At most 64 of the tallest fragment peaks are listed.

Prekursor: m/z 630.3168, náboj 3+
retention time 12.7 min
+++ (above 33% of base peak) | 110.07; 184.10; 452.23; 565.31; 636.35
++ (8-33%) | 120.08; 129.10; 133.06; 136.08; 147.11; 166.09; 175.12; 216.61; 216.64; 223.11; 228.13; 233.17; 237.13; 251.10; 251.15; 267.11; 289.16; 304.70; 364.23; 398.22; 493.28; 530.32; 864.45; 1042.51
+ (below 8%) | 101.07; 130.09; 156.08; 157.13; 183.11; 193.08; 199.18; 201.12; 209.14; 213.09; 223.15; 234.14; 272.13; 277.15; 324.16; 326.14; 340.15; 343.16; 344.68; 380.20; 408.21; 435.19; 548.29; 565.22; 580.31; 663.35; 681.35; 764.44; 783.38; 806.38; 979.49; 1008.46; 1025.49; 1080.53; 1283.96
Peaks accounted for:
110.07 immonium H
636.35 y5
452.23 y3
565.31 y4
175.12 y1
136.08 immonium Y
364.23 b3
267.11 int. HE
289.16 y2
493.28 b4
864.45 y6
251.15 int. LH
199.18 a2
272.13 y2-NH3
101.07 immonium Q
681.35 b6
435.19 y3-NH3
223.15 int. LH-CO
580.31 b5
1008.46 b9-NH3
663.35 b6-H2O
1025.49 b9
979.49 y7
1080.53 y8
277.15 int. LY
548.29 y4-NH3
Interpretation: ILHESTQTDK[Succinyl]ALYNR
Certainty: 99%
Elemental formula: C81H129N23O29 | Theoretical neutral mass: 1887.9327 Da | Error: -2.2 ppm | Cleavages seen: 12 of 14 | Observed mass: 1887.929 Da

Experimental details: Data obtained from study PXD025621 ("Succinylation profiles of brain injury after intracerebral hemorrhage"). The specimen is from Mus musculus. Recorded for this sample: strain: C57BL/6; material: brain tissue; treatment: sham (saline injection); time: 3 days after surgery; extract: succinyllysine-enriched peptides. The protease here was trypsin. Instrument and fragmentation method: Q Exactive HF, HCD.